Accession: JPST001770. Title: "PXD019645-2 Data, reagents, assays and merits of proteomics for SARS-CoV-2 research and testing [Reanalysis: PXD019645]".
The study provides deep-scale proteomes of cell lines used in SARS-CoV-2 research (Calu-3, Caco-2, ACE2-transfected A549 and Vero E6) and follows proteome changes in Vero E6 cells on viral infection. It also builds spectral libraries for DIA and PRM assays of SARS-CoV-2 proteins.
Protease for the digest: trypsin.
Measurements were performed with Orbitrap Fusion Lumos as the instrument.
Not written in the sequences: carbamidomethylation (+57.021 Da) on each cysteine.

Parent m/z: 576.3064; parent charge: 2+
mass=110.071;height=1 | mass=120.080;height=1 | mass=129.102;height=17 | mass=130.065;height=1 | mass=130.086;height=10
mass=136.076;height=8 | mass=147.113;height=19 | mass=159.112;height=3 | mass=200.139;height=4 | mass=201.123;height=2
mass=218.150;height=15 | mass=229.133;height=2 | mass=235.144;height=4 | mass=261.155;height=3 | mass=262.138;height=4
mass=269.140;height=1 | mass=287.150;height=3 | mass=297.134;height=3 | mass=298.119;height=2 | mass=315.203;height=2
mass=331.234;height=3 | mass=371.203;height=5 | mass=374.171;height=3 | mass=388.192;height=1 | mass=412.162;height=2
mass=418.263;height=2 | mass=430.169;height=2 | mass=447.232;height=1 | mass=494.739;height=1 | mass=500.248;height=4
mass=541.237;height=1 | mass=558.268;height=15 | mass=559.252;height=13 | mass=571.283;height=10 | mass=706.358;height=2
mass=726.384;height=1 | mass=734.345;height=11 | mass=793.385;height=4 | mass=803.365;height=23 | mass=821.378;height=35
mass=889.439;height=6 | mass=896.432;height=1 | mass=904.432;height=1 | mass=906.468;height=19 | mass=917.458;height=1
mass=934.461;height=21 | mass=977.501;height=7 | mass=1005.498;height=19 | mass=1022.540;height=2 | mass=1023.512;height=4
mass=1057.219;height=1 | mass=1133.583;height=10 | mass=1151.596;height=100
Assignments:
  147.113 y1 +K
  218.150 y2 +A
  331.234 y3 +L
  418.263 y4 +S
  896.432 y8
  371.203 b3 +RVD
  500.248 b4 +E
  571.283 b5 +A
  734.345 b6 +Y
  821.378 b7 +S
  934.461 b8 +L
  1005.498 b9 +A
  129.102 y1-H2O
  130.086 y1-NH3
  200.139 y2-H2O
  201.123 y2-NH3
  977.501 y9-H2O
  803.365 b7-H2O
  494.739 b9-NH3++
  793.385 a7
  906.468 a8
  1151.596 parent
  136.076 immonium Y
Likeliest peptide: RVDEAYSLAK
Reliability: very strong, 99%
Modifications: none; Chemical formula: C50H82N14O17; Calculated mass: 1150.5982 Da; Error: +0.0 ppm; Bonds covered: 8 of 9; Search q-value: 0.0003; Observed mass: 1150.598 Da